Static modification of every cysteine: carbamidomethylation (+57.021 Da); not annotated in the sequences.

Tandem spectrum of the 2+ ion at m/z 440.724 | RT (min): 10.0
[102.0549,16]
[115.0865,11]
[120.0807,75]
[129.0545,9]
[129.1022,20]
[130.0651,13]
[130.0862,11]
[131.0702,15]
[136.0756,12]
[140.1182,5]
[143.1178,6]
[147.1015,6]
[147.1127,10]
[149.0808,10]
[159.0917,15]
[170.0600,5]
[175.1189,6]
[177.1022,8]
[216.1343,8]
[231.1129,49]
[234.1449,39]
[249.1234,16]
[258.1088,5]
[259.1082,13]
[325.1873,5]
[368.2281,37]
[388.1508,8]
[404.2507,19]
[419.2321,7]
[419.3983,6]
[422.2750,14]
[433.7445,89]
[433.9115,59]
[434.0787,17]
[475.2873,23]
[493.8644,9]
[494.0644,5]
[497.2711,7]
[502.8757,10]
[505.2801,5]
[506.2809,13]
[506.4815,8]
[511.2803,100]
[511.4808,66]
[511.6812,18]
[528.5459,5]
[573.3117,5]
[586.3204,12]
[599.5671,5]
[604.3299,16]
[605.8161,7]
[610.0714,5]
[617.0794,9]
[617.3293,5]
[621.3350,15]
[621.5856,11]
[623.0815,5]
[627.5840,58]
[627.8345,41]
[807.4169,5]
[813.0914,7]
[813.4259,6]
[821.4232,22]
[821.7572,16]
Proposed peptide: EFEAGISK (99%)
PTMs: none
Elemental formula: C39H61N9O14
Neutral mass: 879.433 Da
Stretches of unproven order: E1-F2, G5-I6
Annotation:
imm. F	120.0807
y2	234.1449
y5	475.2873
y1-H2O	129.1022
y4	404.2507
y6	604.3299
a1	102.0549
a2	249.1234
b2-H2O	259.1082
y6-H2O	586.3204
y1-NH3	130.0862
y1	147.1127
y2-H2O	216.1343
b3-H2O	388.1508
int EAG	258.1088

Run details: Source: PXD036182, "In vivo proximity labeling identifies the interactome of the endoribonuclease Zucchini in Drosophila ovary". The origin of the sample is Drosophila melanogaster. Sample details: material: ovary; genotype: transgenic Zucchini-TurboID; treatment: bait: Zucchini-TurboID; extract: streptavidin-enriched biotinylated peptides. For digestion, trypsin was used. Run on Orbitrap Eclipse, fragmented with HCD.